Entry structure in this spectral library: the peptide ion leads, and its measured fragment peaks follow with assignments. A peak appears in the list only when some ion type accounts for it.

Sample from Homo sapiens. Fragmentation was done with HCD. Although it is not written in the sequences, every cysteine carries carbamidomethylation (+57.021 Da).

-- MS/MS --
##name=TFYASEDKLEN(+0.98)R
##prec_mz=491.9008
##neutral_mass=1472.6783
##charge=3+
m/z,intensidad,asignación
120.081,17,imm(F)
136.076,33,imm(Y)
175.120,21,y1
207.114,19,int YA-CO
217.083,3,int SE
221.129,100,a2
235.109,11,int YA
244.130,3,int DK
249.124,14,b2
283.146,6,int FY-CO
290.147,12,y2
311.141,3,int FY
388.203,5,y6(2+)
419.191,9,y3
443.720,4,y7-H2O(2+)
452.724,3,y7(2+)
487.234,4,y8-H2O(2+)
496.241,27,y8(2+)
522.754,5,y9-H2O(2+)
531.759,29,y9(2+)
604.285,4,y10-H2O(2+)
613.291,36,y10(2+)
660.371,13,y5
686.828,4,y11(2+)
775.397,13,y6
904.441,7,y7
991.473,22,y8
1062.511,8,y9
Estimated confidence: confident

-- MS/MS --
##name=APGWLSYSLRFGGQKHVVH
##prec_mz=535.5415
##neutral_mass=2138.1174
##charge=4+
m/z,intensidad,asignación
110.072,21,imm(H)
127.087,6,int PG-CO
136.077,14,imm(Y)
141.103,32,a2
155.082,13,int PG
156.078,60,y1
159.093,27,imm(W)
169.098,19,b2
201.124,8,int LS
216.114,26,int GW-CO
226.120,7,b3
237.136,7,y2-H2O
244.109,57,int GW
246.141,19,y4(2+)
255.147,26,y2
341.162,19,int PGW
354.215,8,y3
357.193,6,int GWL
454.248,5,int PGWL
491.274,16,y4
517.781,68,y18(4+)
518.031,100,y18(4+) M+1
538.958,18,y14(3+)
576.654,21,y15(3+)
638.682,12,y16(3+)
657.686,14,y17(3+)
658.022,19,y17(3+) M+1
682.885,19,y12(2+)
730.397,16,y6-NH3
764.417,25,y13(2+)
799.427,7,y14-NH3(2+)
807.932,72,y14(2+)
864.476,35,y15(2+)
Estimated confidence: confident